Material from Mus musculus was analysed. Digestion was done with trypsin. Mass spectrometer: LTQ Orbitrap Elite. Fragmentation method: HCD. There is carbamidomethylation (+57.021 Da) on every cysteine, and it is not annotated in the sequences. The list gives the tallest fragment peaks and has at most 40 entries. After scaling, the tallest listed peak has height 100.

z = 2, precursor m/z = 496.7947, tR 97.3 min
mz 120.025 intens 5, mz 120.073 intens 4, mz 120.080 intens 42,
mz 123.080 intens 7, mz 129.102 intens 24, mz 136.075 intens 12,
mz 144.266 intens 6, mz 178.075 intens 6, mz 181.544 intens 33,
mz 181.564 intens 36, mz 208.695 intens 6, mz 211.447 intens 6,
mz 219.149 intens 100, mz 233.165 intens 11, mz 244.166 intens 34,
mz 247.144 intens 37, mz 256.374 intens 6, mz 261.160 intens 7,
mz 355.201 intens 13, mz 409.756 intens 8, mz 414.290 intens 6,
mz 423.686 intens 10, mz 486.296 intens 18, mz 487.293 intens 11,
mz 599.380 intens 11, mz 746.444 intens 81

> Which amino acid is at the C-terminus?
K = lysine.

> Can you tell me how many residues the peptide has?
8 amino acid residues.

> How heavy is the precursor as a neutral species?
991.575 Da, calculated as (m/z − 1.00728) × 2.

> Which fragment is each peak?
120.080 (imm. F), 129.102 (y1-H2O), 219.149 (a2), 233.165 (int. FI-CO), 244.166 (y2), 247.144 (b2), 261.160 (int. FI), 355.201 (y3-H2O), 486.296 (y4), 599.380 (y5), 746.444 (y6)

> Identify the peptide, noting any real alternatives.
FVFILEPK
Confidence: confident, 98%
Other candidates: none

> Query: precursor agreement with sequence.
Error +0.6 ppm vs. calculated m/z 496.7944.